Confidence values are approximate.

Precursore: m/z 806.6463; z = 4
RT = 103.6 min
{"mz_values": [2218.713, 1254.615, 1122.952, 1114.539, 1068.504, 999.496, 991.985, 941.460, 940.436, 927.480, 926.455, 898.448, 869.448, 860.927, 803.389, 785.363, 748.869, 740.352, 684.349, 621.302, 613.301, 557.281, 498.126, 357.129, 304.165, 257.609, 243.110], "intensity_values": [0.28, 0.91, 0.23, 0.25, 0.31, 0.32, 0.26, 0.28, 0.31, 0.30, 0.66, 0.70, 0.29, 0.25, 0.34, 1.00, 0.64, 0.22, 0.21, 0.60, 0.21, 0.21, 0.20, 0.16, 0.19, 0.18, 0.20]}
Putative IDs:
1. C[Carbamidomethyl]LRPEELTNQMNQIEISVQHEQLEER (99%)
Chemical formula: C133H219N41O48S2
Calculated monoisotopic mass: 3222.5398 Da
Error: +5.1 ppm
Matched intensity: 78%
Bond coverage: 14 of 25
Protein: Histone acetyltransferase type B catalytic subunit (Hat1, Q8BY71)
Position in protein: 373-398
Organism: Mus musculus
Neutral mass: 3222.556 Da
Fragment assignments:
243.110: int NQ
304.165: y2
557.281: b9^2+
621.302: b10^2+
684.349: y11^2+
740.352: y12-NH3^2+
748.869: y12^2+
785.363: b6
803.389: y6
860.927: y14-NH3^2+
869.448: y14^2+
898.448: b7
926.455: y15^2+
940.436: y7
991.985: y16^2+
999.496: b8
1068.504: y8
1254.615: y10

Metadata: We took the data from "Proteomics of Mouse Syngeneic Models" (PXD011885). Sampled organism(s): Mus musculus. Experimental condition: strain: F9; tumor type: teratocarcinoma; extract: membrane-enriched fraction. The proteins underwent trypsin digestion. Peptides were fragmented with HCD and the spectra were recorded on Q Exactive.